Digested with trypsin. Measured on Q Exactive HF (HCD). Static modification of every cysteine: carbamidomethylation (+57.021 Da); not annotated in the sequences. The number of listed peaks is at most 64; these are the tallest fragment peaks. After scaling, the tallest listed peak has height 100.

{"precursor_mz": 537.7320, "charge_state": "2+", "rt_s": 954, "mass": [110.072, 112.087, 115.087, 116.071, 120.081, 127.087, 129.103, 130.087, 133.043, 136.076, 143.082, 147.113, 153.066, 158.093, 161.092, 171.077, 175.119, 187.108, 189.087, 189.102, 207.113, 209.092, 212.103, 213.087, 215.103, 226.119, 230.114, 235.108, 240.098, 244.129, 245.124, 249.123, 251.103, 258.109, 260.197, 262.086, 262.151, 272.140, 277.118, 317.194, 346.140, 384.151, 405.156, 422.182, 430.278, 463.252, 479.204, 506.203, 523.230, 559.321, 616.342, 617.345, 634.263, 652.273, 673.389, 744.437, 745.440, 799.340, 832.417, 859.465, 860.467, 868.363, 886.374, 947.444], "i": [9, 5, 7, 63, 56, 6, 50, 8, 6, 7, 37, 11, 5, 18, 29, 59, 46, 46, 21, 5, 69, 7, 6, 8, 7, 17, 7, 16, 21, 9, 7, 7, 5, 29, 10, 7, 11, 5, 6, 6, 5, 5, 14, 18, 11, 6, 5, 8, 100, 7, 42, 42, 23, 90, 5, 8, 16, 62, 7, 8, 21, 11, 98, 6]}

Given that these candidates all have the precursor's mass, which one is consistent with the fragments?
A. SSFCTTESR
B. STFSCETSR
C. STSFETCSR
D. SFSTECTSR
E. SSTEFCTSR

C, i.e. STSFETCSR.

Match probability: 0.99
Peak annotations:
- 112.087: imm. R-NH3
- 120.081: imm. F
- 133.043: imm. C(cam)
- 158.093: y1-NH3
- 161.092: a2
- 171.077: b2-H2O
- 175.119: y1
- 189.087: b2
- 207.113: int SF-CO
- 235.108: int SF
- 245.124: y2-NH3
- 249.123: int FE-CO
- 258.109: b3-H2O
- 262.086: int TC
- 262.151: y2
- 277.118: int FE
- 405.156: y3-NH3
- 422.182: y3
- 506.203: y4-NH3
- 523.230: y4
- 634.263: y5-H2O
- 652.273: y5
- 799.340: y6
- 868.363: y7-H2O
- 886.374: y7
Looks chimeric with: DVDKGELAAR (2+), giving b2 215.103, y3 317.194, y4 430.278, y5 559.321, y6 616.342, y7 744.437, y8 859.465